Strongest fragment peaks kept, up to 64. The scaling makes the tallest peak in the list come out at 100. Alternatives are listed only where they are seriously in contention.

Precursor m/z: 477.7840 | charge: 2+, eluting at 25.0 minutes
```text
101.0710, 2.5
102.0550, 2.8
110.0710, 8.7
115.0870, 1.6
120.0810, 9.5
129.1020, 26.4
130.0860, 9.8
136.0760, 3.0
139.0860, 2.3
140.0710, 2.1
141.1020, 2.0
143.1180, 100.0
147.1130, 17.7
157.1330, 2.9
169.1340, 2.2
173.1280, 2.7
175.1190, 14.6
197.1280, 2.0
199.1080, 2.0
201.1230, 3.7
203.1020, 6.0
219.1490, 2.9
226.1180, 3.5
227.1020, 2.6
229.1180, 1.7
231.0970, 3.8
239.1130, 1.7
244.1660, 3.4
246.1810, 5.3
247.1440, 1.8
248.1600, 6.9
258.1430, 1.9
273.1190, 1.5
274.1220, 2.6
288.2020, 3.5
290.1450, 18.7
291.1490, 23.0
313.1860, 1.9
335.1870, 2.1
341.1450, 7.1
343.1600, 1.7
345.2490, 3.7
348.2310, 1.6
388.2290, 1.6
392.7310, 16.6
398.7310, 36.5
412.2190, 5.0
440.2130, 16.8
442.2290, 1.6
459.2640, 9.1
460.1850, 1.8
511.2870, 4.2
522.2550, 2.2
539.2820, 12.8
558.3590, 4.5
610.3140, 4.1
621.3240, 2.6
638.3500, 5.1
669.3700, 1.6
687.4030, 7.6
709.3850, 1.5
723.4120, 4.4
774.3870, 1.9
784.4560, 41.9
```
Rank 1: (+57.02)-LPENVVVK (90%)
PTMs: carbamidomethylation on the N-terminus
Mass error: -1.2 ppm
Share of listed intensity explained: 57%
Cleavages seen: 6 of 7
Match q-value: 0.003
Observed mass: 953.553 Da
Order taken from the database: N4-V5
Ion assignments:
143.12,a1
784.46,y7
129.10,y1-H2O
147.11,y1
440.21,int(PENV)
392.73,y7++
539.28,int(PENVV)
130.09,y1-NH3
687.40,y6
341.15,int(PEN)
246.18,y2
638.35,int(PENVVV)
558.36,y5
610.31,b5
345.25,y3
102.06,imm E
227.10,int(PE)
199.11,int(PE-CO)
313.19,int(NVV)
343.16,int(ENV)
442.23,int(ENVV)
709.39,b6

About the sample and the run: Digestion: trypsin. Instrument: Q Exactive HF-X.